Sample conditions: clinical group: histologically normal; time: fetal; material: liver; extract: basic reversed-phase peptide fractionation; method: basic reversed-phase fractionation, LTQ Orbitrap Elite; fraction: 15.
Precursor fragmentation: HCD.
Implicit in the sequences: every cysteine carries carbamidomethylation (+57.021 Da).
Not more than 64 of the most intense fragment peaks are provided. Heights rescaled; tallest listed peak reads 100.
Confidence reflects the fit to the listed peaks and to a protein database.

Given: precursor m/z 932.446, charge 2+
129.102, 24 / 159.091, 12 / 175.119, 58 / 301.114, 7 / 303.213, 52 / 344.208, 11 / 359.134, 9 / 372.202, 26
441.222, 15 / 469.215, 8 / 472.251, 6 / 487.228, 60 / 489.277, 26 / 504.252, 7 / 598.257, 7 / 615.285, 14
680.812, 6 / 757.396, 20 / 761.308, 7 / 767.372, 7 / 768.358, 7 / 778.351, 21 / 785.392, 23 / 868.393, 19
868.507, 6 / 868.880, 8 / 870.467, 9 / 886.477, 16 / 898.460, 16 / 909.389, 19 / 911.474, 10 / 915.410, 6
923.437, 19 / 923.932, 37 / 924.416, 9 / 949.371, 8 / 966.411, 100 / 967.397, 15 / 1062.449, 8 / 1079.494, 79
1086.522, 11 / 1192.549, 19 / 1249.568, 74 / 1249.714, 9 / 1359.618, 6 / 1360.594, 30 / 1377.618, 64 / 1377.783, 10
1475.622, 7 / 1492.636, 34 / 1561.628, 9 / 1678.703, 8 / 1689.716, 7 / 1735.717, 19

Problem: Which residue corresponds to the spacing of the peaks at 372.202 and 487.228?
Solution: Difference 115.026, in line with aspartate (D) (residue mass 115.027).

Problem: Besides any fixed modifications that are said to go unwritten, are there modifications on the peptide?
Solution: None.

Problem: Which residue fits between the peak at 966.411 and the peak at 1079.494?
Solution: The observed gap, 113.083, agrees with the residue mass of leucine or isoleucine (L/I), 113.084.

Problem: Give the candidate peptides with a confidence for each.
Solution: KGWDQGLLGMCEGEKR
Confidence in the match: almost certain, 99%
Also possible: none

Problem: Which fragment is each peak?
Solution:
m/z 159.091: imm(W)
m/z 175.119: y1
m/z 301.114: internal DQG
m/z 303.213: y2
m/z 344.208: a3
m/z 359.134: internal GWD
m/z 372.202: b3
m/z 469.215: b4-H2O
m/z 472.251: y4-NH3
m/z 487.228: b4
m/z 489.277: y4
m/z 598.257: b5-NH3
m/z 615.285: b5
m/z 757.396: a7
m/z 778.351: y6
m/z 785.392: b7
m/z 868.393: y15++
m/z 909.389: y7
m/z 923.437: precursor-H2O++
m/z 923.932: precursor-NH3++
m/z 966.411: y8
m/z 1079.494: y9

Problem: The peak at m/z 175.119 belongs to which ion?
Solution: At m/z 175.119 the ion is y1, which denotes the last residue (R), charge 1+.

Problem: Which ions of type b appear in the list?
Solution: b3, b4, b5 and b7.